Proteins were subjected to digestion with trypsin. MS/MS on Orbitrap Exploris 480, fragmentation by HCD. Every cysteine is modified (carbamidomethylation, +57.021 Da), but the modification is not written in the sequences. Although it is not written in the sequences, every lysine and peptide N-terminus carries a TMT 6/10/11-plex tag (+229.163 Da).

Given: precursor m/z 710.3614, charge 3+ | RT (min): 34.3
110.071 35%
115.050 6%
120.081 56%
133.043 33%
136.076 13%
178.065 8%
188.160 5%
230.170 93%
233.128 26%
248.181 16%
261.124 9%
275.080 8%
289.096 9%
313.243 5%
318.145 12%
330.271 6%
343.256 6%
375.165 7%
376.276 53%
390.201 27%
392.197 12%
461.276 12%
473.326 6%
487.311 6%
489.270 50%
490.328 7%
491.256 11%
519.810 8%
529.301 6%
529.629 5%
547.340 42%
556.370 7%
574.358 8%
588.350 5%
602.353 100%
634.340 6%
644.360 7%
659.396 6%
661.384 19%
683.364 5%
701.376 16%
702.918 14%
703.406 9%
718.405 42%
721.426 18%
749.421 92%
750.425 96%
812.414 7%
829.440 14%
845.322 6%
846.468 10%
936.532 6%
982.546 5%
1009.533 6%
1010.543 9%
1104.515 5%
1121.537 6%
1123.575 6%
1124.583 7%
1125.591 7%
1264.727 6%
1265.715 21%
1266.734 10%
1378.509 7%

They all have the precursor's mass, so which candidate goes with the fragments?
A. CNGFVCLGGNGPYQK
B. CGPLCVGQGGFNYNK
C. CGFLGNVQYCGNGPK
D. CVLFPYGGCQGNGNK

Answer: D
Compare the matched b and y ions: 2 for A, 3 for B, 3 for C and 11 for D.

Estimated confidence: 99%
Fragment ions:
376.28: y1
547.34: y3
661.38: y4
718.41: y5
390.20: b1
489.27: b2
602.35: b3
749.42: b4
846.47: b5
1009.53: b6
1123.58: b8
644.36: y4-NH3
701.38: y5-NH3
829.44: y6-NH3
461.28: a2
574.36: a3
721.43: a4
115.05: internal-GG
233.13: internal-PY-CO
261.12: internal-PY
275.08: internal-GGC
289.10: internal-CQ
318.15: internal-PYG
375.17: internal-PYGG
120.08: Imm-F
133.04: Imm-C(cam)
136.08: Imm-Y
230.17: whole tag
1124.58: b8 13C
1125.59: b8 13C2